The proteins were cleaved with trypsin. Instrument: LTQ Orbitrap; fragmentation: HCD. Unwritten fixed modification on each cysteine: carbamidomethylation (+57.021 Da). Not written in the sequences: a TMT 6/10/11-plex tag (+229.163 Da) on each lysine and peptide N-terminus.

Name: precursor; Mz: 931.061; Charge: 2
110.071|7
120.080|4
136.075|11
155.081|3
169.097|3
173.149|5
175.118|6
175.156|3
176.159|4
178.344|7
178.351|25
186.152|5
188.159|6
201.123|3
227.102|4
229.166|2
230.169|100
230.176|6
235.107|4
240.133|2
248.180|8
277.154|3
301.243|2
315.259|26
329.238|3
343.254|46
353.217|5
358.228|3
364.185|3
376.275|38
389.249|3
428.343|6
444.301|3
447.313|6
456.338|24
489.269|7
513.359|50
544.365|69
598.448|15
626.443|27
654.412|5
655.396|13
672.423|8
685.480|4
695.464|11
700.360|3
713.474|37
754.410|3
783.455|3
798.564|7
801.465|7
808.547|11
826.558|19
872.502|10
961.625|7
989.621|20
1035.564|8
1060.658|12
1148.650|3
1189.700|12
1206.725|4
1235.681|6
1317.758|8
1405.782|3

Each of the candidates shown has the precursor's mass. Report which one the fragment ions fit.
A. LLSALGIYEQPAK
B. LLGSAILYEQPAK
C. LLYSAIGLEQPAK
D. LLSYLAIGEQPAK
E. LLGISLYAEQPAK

E. Match counts for b and y ions: 11 for A, 12 for B, 11 for C, 11 for D and 20 for E.

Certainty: confident
Peak labels:
ion	m/z
cleaved tag	230.169
y(3)	544.365
b(3)	513.359
b(1)	343.254
y(1)	376.275
b(5)	713.474
b(4)	626.443
a(1)	315.259
b(2)	456.338
b(7)	989.621
b(6)	826.558
a(4)	598.448
y(4)-NH3	655.396
b(8)	1060.658
b(9)	1189.700
b(5)-H2O	695.464
imm. Y	136.075
b(6)-H2O	808.547
y(6)	872.502
y(7)	1035.564
b(10)	1317.758
y(4)	672.423
y(5)	801.465
a(7)	961.625
a(6)	798.564
a(2)	428.343
y(9)	1235.681
y(2)	447.313
y(4)-H2O	654.412
int YA	235.107
a(5)	685.480
int IS	201.123
y(11)	1405.782
int SLY	364.185
int PA	169.097
y(8)	1148.650
int LY	277.154
y(5)-H2O	783.455